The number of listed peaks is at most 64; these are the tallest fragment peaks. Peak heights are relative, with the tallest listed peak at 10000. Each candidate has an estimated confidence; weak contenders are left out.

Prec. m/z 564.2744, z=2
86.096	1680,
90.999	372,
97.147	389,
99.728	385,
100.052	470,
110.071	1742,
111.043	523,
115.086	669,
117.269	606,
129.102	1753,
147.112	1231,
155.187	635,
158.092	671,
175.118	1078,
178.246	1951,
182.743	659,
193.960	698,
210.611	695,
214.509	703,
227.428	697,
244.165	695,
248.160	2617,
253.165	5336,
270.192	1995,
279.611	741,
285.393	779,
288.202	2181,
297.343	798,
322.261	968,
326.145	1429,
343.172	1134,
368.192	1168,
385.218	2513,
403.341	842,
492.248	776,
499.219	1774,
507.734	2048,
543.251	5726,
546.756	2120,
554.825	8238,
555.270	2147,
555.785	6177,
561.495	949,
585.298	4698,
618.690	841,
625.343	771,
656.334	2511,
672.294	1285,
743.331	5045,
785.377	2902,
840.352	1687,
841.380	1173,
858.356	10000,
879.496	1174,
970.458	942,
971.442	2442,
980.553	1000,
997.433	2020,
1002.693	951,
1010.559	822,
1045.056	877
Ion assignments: 175.118 -> y1 | 343.172 -> y3 | 543.251 -> y5 | 672.294 -> y6 | 743.331 -> y7 | 858.356 -> y8 | 507.734 -> y9++ | 270.192 -> b2 | 385.218 -> b3 | 585.298 -> b5 | 656.334 -> b6 | 785.377 -> b7 | 158.092 -> y1-NH3 | 326.145 -> y3-NH3 | 840.352 -> y8-H2O | 997.433 -> y9-NH3 | 499.219 -> y9-NH3++ | 253.165 -> b2-NH3 | 368.192 -> b3-NH3 | 555.270 -> prec-H2O++ | 86.096 -> Imm-L/I
Peptide: LRDAEAEN[Ammonia-loss]AR (likely)

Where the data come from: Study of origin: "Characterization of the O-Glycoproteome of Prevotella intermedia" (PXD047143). Material from Prevotella intermedia ATCC 25611 = DSM 20706 was analysed. Sample details: strain: ATCC 25611. Digested with trypsin. The instrument in this experiment was Orbitrap Fusion Lumos.